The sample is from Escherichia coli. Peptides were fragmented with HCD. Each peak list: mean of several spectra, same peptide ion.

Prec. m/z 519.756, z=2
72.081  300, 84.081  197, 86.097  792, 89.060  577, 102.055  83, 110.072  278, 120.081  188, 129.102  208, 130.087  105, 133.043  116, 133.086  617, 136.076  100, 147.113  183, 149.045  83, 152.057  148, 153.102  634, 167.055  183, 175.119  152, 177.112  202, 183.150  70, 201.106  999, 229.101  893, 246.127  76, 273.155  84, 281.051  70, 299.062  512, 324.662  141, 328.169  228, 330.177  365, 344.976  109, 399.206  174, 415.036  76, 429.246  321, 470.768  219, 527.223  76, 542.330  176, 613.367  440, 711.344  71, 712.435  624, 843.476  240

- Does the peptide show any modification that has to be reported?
  Yes. To report: phosphorylation on S9.

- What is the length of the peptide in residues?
  Number of residues: 10.

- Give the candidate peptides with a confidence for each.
  PMVAIVGGS(+79.97)K
Confidence: firm, 99%
Alternative assignments: none

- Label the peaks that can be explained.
  201.106: a2
229.101: b2
86.097: immonium L/I
712.435: y8-H3PO4
613.367: y7-H3PO4
330.177: y4-H3PO4
429.246: y5-H3PO4
72.081: immonium V
843.476: y9-H3PO4
328.169: b3
470.768: precursor-H3PO4++
129.102: y1-H2O
84.081: immonium K-NH3
147.113: y1
542.330: y6-H3PO4
399.206: b4
130.087: y1-NH3
273.155: y3-H3PO4
527.223: y5
711.344: y7